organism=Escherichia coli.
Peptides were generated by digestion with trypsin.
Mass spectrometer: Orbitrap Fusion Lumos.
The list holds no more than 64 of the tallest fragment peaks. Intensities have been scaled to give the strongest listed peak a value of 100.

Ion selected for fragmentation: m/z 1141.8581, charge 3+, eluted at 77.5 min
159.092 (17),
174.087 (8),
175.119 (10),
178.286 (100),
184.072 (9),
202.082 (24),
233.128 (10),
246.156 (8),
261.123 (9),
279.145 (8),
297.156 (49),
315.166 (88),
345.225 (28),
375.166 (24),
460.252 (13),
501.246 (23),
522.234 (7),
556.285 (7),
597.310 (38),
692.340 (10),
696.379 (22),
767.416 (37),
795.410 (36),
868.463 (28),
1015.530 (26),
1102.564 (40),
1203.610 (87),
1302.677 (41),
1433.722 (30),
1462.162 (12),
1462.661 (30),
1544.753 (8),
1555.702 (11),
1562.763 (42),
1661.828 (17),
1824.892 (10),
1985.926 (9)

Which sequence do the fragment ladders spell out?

A neutral mass of 3422.552 Da follows from the precursor at m/z 1141.8581 with charge 3+.

y-ion ladder, read starting at the C-terminus, from H2O plus a proton (19.018):
y1 175.119: +156.101 = R
y2 246.156: +71.037 = A
y3 345.225: +99.069 = V
y4 460.252: +115.027 = D
y5 597.310: +137.058 = H
y6 696.379: +99.069 = V
y7 767.416: +71.037 = A
y8 868.463: +101.047 = T
y9 1015.530: +147.067 = F
y10 1102.564: +87.034 = S
y11 1203.610: +101.046 = T
y12 1302.677: +99.067 = V
y13 1433.722: +131.045 = M
y14 1562.763: +129.041 = E
y15 1661.828: +99.065 = V
y16 1824.892: +163.064 = Y
Gap from the last y ion to MH+: 1598.67 = an open gap

We read the b series from the N-terminus, starting from a proton (1.007):
b2 202.082: +201.075 = possibly N + S
b3 315.166: +113.084 = L/I
b4 501.246: +186.080 = W

From b 501.246, y 1824.892 and the neutral mass: 1098.43 = an open gap

Reading, N- to C-terminus: [201.075]LW[1098.43]YVEMVTSFTAVHDVAR (unresolved stretches are given as masses). Mass does not tell L from I, so L stands for either.

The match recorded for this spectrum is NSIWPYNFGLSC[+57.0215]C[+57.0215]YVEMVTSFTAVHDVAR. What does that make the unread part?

201.075 = NS (calculated 201.075)
1098.43 = PYNFGLSC[+57.0215]C[+57.0215] (calculated 1098.426)
The whole peptide comes to 3422.552 Da, against 3422.552 measured.

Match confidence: 99%
Fragment annotation:
159.092 → Imm-W
174.087 → a2
175.119 → y1
184.072 → b2-H2O
202.082 → b2
233.128 → PY-CO internal
246.156 → y2
261.123 → PY internal
297.156 → b3-H2O
315.166 → b3
345.225 → y3
375.166 → PYN internal
460.252 → y4
501.246 → b4
522.234 → PYNF internal
597.310 → y5
692.340 → PYNFGL internal
696.379 → y6
767.416 → y7
868.463 → y8
1015.530 → y9
1102.564 → y10
1203.610 → y11
1302.677 → y12
1433.722 → y13
1462.162 → y25++
1462.661 → y25++ iso1
1544.753 → y14-H2O
1562.763 → y14
1661.828 → y15
1824.892 → y16